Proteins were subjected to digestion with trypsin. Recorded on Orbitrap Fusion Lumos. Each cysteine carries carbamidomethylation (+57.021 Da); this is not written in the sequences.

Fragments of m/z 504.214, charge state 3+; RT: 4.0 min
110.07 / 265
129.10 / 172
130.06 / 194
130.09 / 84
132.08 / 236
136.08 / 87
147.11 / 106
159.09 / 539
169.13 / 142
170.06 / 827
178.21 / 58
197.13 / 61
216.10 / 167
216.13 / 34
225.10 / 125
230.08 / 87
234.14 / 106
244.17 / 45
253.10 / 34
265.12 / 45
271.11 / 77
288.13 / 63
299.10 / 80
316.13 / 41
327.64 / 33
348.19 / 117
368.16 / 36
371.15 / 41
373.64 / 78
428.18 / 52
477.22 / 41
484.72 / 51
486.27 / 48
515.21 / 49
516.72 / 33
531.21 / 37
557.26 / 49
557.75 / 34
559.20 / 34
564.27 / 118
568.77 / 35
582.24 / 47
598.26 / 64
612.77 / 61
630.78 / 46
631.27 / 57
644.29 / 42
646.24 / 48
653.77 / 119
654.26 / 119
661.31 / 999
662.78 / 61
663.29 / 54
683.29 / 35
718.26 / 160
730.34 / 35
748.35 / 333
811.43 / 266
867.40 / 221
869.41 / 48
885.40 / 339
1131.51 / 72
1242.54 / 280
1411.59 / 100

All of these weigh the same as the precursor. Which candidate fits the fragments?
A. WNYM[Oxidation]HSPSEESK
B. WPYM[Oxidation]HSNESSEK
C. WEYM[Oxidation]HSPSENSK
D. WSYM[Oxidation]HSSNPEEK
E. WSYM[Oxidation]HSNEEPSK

Selected: C, WEYM[Oxidation]HSPSENSK.

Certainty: high
Matched peaks:
y1 +K: 147.11
y2 +S: 234.14
y3 +N: 348.19
y5 +SE: 564.27
y6 +P: 661.31
y7 +S: 748.35
y8 +H: 885.40
y9++ +M[Oxidation]: 516.72
y10++ +Y: 598.26
y11++ +E: 662.78
b2 +WE: 316.13
b9++: 582.24
y1-H2O: 129.10
y1-NH3: 130.09
y2-H2O: 216.13
y6-NH3: 644.29
y7-H2O: 730.34
y8-H2O: 867.40
y9-CH4SO++: 484.72
y10-CH4SO: 1131.51
y11-CH4SO++: 630.78
y11-H2O++: 653.77
y11-NH3++: 654.26
a2: 288.13
int HS: 225.10
int PSEN: 428.18
int PSENS: 515.21
imm H: 110.07
imm Y: 136.08
imm W: 159.09